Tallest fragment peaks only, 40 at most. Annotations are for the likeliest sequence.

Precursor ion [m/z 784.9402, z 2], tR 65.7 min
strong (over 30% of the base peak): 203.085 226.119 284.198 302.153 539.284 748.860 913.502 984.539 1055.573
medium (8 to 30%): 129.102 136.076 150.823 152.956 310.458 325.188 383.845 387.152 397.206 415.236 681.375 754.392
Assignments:
129.102 y1-H2O
203.085 b2
284.198 int(LVA)
302.153 b3
397.206 int(PEGI)
415.236 b4
539.284 int(PEGIAA)
913.502 y9
984.539 y10
1055.573 y11
Leading candidate: AMVLVAAPEGIAAVEK (good, 90%)
PTMs: none; Molecular formula: C70H121N17O21S; Monoisotopic mass: 1567.8644 Da; Precursor error: +0.9 ppm; Bonds covered: 6 of 15; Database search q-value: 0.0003; Observed mass: 1567.866 Da; Residues the ladder does not order: A1-M2, P8-K16

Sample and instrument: For digestion, trypsin was used. Acquisition details: instrument Q Exactive, fragmentation HCD.